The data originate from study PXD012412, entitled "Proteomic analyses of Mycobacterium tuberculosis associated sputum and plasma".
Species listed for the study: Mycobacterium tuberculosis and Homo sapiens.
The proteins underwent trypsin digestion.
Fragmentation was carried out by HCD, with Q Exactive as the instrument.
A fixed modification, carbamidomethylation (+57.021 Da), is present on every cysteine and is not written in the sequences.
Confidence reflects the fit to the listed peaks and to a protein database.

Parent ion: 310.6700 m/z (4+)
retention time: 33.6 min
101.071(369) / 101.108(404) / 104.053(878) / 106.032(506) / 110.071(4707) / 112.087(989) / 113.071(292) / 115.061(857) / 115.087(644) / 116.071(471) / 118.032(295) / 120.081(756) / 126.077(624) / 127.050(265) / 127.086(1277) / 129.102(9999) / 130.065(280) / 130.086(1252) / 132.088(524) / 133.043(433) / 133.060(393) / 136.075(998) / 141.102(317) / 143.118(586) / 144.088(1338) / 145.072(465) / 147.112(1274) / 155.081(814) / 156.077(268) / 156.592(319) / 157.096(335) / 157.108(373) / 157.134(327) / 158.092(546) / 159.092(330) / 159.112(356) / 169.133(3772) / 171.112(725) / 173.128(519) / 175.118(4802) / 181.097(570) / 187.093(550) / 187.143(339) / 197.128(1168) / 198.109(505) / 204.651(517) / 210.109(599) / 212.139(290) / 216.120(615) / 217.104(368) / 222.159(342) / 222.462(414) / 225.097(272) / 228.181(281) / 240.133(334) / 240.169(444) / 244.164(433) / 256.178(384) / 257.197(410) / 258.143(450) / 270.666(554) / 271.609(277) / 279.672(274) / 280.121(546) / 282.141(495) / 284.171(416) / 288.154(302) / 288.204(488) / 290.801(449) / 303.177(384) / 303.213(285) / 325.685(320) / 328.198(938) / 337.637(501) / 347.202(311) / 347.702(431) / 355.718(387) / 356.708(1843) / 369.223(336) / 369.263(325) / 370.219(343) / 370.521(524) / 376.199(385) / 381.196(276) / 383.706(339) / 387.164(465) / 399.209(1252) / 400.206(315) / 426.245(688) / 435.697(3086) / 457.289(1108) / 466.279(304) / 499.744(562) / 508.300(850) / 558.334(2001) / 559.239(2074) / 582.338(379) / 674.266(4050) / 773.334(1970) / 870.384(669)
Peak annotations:
y1 175.118
y2 2+ 156.592
y3 399.209
y4 559.239
y4 2+ 280.121
y5 674.266
y5 2+ 337.637
y6 773.334
y7 870.384
y7 2+ 435.697
y7 3+ 290.801
y8 2+ 499.744
y9 3+ 376.199
y1-H2O 157.108
y1-NH3 158.092
y3-H2O 381.196
y4-NH3 2+ 271.609
immonium K 101.108
immonium H 110.071
immonium R-NH3 112.087
immonium C(cam) 133.043
Possible sequences:
- IKKPVDCSHR 99%
Modifications: only the fixed ones; Formula: C52H90N18O15S; Calculated mass: 1238.6554 Da; Precursor error: -3.6 ppm; Matched intensity: 34%; Protein match: Alpha-2-macroglobulin-like protein 1 (A2ML1, A8K2U0); Location: 688-697